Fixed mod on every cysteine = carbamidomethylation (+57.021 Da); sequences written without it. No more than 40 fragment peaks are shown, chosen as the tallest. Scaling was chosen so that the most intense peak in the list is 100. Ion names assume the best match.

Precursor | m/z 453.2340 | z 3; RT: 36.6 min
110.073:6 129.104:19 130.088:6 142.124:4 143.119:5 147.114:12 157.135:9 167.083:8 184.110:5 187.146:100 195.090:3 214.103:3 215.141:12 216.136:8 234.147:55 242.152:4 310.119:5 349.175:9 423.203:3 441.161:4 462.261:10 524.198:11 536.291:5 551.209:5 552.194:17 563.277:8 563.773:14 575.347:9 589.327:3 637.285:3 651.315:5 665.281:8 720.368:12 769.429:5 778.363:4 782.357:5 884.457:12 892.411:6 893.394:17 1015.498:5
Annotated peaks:
147.114: y1 +K
234.147: y2 +S
349.175: y3 +D
462.261: y4 +L
575.347: y5 +I
769.429: y7 +GH
884.457: y8 +D
1015.498: y9 +M
215.141: b2 +TL
129.104: y1-18
130.088: y1-17
216.136: y2-18
563.277: y10-18^2
563.773: y10-17^2
187.146: a2
195.090: internal GH
242.152: internal LQ
310.119: internal DGH
423.203: internal DGHI
441.161: internal MDGH
110.073: immonium H
Top hit: TLQMDGHILDSK - 99%
Modifications: none
Molecular formula: C57H96N16O20S
Theoretical neutral mass: 1356.6708 Da
Mass error: +6.9 ppm
Protein match: Leucine carboxyl methyltransferase 1 (LCMT1, Q9UIC8)
Organism: Homo sapiens
Neutral mass: 1356.680 Da
Order taken from the database: T1-L2, G6-H7

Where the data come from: organism=Homo sapiens. Peptides were fragmented with HCD.